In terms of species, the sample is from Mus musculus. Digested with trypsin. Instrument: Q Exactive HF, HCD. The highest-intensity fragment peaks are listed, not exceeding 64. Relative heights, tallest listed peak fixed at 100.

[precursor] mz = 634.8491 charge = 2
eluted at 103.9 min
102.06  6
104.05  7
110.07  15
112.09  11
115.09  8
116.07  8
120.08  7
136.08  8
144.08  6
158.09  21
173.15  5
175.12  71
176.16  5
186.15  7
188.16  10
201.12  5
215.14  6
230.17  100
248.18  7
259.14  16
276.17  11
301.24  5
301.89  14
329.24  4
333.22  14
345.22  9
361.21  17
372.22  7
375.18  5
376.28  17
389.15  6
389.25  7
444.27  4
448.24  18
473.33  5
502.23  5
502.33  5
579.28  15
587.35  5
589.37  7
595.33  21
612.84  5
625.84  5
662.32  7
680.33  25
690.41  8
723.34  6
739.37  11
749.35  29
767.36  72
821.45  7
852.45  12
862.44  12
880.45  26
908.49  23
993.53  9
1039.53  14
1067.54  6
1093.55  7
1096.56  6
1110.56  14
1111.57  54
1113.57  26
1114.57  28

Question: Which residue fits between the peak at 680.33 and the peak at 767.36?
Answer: Subtraction gives 87.03, which matches the residue mass of serine (S) (87.03).

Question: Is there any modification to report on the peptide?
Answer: Yes. Present: a TMT 6/10/11-plex tag on the N-terminus.

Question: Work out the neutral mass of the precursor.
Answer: Result 1267.684 Da; calc: (m/z − 1.00728) × 2.

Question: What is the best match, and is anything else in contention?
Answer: [+229.1629]-MSMTSILTR
P(correct): 99%
Also possible: n/a

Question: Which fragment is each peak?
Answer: 104.05 is imm M | 112.09 is imm R-NH3 | 158.09 is y1-NH3 | 175.12 is y1 | 201.12 is SI internal | 215.14 is LT internal | 230.17 is tag ion | 259.14 is y2-NH3 | 276.17 is y2 | 333.22 is a1 | 361.21 is b1 | 372.22 is y3-NH3 | 389.25 is y3 | 448.24 is b2 | 502.33 is y4 | 579.28 is b3 | 589.37 is y5 | 625.84 is precursor-H2O^2 | 662.32 is b4-H2O | 680.33 is b4 | 690.41 is y6 | 739.37 is a5 | 749.35 is b5-H2O | 767.36 is b5 | 821.45 is y7 | 852.45 is a6 | 862.44 is b6-H2O | 880.45 is b6 | 908.49 is y8 | 993.53 is b7

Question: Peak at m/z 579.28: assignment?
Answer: m/z 579.28 is assigned as b3, that is, the first 3 residues (MSM), charge 1+.

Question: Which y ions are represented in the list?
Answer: y1, y2, y3, y4, y5, y6, y7 and y8.